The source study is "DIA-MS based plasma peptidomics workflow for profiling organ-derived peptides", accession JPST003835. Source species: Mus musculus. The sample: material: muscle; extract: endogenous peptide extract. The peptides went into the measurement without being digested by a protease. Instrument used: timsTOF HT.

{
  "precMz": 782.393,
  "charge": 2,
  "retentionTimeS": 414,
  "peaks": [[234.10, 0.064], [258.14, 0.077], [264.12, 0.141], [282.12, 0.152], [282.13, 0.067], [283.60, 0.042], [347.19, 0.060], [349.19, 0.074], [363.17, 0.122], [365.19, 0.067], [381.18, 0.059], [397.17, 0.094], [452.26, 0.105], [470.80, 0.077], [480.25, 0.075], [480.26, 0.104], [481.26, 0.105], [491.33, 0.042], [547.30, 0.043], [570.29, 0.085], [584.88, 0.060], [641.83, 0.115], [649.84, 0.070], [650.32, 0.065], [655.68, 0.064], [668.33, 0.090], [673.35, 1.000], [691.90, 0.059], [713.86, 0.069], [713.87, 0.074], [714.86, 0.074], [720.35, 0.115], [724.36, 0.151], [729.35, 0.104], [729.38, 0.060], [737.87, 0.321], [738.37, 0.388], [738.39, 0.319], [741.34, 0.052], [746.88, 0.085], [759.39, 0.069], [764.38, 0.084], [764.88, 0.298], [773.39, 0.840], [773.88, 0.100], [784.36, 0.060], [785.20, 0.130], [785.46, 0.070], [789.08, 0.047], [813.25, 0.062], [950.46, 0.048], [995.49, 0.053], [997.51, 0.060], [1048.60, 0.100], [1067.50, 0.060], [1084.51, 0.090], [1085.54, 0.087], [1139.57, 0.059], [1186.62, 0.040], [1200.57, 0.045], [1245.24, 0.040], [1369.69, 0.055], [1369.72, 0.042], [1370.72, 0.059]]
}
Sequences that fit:
1. HGSVVSTRTYEKEA, 99%
PTMs: none
Share of listed intensity explained: 53%
Backbone bonds with an ion: 10 of 13
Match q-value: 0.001
From protein: Fatty acid-binding protein, heart (Fabp3, P11404)
Protein positions: 120-133
Taxon: Mus musculus
Precursor neutral mass: 1562.771 Da
Interpreted peaks: 347.19 = y3 +KEA | 997.51 = y8 | 1084.51 = y9 +S | 641.83 = y11^2+ +VV | 1369.69 = y12 +S | 713.86 = y13^2+ +G | 282.12 = b3 +HGS | 381.18 = b4 +V | 480.26 = b5 +V | 668.33 = b7 +ST | 673.35 = b12^2+ | 737.87 = b13^2+ +E | 1067.50 = y9-NH3 | 363.17 = b4-H2O | 650.32 = b7-H2O | 1200.57 = b11-NH3 | 729.35 = b13-NH3^2+ | 452.26 = a5 | 773.39 = parent-H2O^2+ | 773.88 = parent-NH3^2+ | 738.37 = b13^2+ 13C